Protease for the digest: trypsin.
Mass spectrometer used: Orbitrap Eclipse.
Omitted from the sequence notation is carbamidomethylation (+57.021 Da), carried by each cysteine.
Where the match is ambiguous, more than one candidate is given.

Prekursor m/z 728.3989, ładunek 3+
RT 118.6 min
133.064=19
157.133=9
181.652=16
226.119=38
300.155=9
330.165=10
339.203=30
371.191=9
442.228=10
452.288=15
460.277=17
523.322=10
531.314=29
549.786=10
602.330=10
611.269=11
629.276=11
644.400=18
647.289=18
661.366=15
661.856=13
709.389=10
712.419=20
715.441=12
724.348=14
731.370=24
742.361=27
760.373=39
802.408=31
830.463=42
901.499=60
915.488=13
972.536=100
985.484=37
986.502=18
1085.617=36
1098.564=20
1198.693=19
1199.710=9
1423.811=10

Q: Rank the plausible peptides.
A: TSESELLPQLLAADALAAELK
Confidence: 99%
Competing matches: none in contention

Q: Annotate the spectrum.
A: y(4) at 460.28, y(5) at 531.31, y(6) at 644.40, y(7) at 715.44, y(8) at 830.46, y(9) at 901.50, y(10) at 972.54, y(11) at 1085.62, y(14) at 1423.81, y(14)++ at 712.42, b(6) at 647.29, b(7) at 760.37, b(9) at 985.48, b(10) at 1098.56, b(6)-H2O at 629.28, b(7)-H2O at 742.36, int. PQ at 226.12, int. SEL at 330.17, int. LPQ at 339.20, int. LLPQ at 452.29, int. PQLLA at 523.32
Probably mixed in: ADLAAAQQALDEALAEIDQAR (3+, m/z 728.37): b(3) at 300.16, b(4) at 371.19, b(5) at 442.23, y(5) at 602.33, y(6) at 731.37, y(7) at 802.41, y(8) at 915.49